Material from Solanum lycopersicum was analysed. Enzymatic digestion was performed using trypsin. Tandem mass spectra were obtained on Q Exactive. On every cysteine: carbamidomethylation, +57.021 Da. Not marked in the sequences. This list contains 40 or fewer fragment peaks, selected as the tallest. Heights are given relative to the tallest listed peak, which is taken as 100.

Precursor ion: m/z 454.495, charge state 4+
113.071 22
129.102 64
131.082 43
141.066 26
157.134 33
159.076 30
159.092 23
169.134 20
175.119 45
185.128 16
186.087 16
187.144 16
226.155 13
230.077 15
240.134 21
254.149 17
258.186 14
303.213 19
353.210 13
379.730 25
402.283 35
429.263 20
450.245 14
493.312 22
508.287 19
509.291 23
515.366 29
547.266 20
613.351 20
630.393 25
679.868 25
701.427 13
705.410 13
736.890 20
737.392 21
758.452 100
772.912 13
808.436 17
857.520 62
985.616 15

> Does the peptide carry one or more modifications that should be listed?
None to report.

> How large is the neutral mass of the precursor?
It comes to 1813.951 Da, via (m/z − 1.00728) × 4.

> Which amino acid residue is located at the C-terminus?
R, that is, arginine.

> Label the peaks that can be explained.
758.452	y7
857.520	y8
175.119	y1
131.082	a2
402.283	y3
157.134	LA-CO internal
159.076	b2
515.366	y4
141.066	b2-H2O
379.730	y7²⁺
679.868	y12²⁺
630.393	y5
493.312	y9²⁺
737.392	y13²⁺+i
613.351	y11-H2O²⁺
736.890	y13²⁺
429.263	y8²⁺
303.213	y2
254.149	b3-H2O
186.087	AN internal
185.128	LA internal
985.616	y9
230.077	ND internal
258.186	y4²⁺
701.427	y6

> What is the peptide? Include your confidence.
GTLANDEEKVGADIVKR (0.99)